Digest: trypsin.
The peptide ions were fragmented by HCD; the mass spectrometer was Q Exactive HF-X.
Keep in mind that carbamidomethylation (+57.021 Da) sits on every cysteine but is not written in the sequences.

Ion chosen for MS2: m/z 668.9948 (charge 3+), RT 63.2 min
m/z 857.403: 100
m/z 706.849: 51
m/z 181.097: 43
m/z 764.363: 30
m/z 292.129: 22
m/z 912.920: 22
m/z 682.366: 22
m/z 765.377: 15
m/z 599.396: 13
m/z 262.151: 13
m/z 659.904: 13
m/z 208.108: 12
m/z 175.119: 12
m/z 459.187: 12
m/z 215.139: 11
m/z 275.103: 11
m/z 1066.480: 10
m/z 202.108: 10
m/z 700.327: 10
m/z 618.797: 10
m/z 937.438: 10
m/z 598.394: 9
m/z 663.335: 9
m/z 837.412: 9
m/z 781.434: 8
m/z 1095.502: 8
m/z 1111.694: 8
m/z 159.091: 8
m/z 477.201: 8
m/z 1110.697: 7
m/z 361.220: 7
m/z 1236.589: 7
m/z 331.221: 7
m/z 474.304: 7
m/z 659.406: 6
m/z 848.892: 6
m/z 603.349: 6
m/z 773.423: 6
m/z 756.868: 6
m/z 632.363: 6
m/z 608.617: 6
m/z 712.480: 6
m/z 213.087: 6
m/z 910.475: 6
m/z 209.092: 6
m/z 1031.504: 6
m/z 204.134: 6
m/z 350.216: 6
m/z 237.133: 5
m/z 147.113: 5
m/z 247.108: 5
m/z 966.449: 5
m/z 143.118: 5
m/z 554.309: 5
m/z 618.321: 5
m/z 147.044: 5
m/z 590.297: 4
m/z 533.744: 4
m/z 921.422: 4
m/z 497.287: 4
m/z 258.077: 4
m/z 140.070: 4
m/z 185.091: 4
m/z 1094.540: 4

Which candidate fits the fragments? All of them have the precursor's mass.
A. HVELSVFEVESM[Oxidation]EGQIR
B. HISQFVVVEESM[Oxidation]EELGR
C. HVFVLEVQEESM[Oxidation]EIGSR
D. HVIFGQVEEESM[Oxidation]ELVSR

D, peptide HVIFGQVEEESM[Oxidation]ELVSR. Count the b and y ions that match: 2 for A, 1 for B, 3 for C and 15 for D.

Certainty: 99%
Matched peaks: 682.366 is b6, 262.151 is y2, 175.119 is y1, 837.412 is y7, 781.434 is b7, 1095.502 is y9, 361.220 is y3, 474.304 is y4, 603.349 is y5, 910.475 is b8, 1031.504 is y9-CH4SO, 350.216 is b3, 237.133 is b2, 966.449 is y8, 554.309 is b5, 497.287 is b4
Likely interfering peptide: ETYTLYGIEGDFGNKDGK [z=3] - 147.113 is y1, 204.134 is y2, 618.321 is y6, 937.438 is y9, 1066.480 is y10, 1236.589 is y12